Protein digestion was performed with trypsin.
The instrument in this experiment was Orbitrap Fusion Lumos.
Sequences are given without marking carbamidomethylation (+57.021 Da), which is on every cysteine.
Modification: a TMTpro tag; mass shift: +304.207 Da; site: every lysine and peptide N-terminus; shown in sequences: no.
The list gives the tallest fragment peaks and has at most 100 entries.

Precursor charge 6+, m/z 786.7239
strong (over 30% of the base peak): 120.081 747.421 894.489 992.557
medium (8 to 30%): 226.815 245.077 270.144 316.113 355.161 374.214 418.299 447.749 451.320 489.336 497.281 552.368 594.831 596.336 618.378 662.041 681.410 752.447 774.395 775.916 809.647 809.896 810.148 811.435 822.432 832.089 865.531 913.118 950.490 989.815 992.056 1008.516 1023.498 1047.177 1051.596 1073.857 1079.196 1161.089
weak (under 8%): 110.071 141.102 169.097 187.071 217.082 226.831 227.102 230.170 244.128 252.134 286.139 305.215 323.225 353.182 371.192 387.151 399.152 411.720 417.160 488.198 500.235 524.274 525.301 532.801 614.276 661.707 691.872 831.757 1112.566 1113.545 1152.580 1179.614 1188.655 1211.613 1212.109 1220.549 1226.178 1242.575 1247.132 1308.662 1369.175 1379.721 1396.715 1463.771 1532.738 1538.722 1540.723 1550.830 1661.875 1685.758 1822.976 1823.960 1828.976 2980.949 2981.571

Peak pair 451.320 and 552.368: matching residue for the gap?
A residue mass of 101.048, that of threonine (T), matches the observed gap of 101.048.

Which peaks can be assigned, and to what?
451.320 = y1 | 552.368 = y2 | 681.410 = y3 | 752.447 = y4 | 865.531 = y5 | 1051.596 = y7 | 1188.655 = y8 | 594.831 = y8 2+ | 691.872 = y10 2+ | 1550.830 = y12 | 775.916 = y12 2+ | 811.435 = y13 2+ | 1008.516 = y17 2+ | 1112.566 = y19 2+ | 1161.089 = y20 2+ | 774.395 = y20 3+ | 1211.613 = y21 2+ | 1247.132 = y22 2+ | 831.757 = y22 3+ | 1079.196 = y29 3+ | 418.299 = b1 | 489.336 = b2 | 618.378 = b3 | 747.421 = b4 | 894.489 = b5 | 1179.614 = b8 | 1308.662 = b9 | 1152.580 = y20-NH3 2+ | 1538.722 = b27-H2O 2+ | 141.102 = internal PA-CO | 169.097 = internal PA | 187.071 = internal AD | 217.082 = internal DE-CO | 245.077 = internal DE | 252.134 = internal ATP-H2O | 270.144 = internal ATP | 286.139 = internal VAD | 316.113 = internal ADE | 371.192 = internal TPAT | 387.151 = internal ADEA | 417.160 = internal DEAT | 500.235 = internal PATTE | 614.276 = internal PATTEN | 110.071 = Imm-H | 120.081 = Imm-F | 305.215 = cleaved tag | 832.089 = y22 3+ isotope | 1212.109 = y21 2+ isotope

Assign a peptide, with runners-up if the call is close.
1. LAEEFVADEATPATTENEATPAHGEHAAPAGHHGEIAETK (0.99)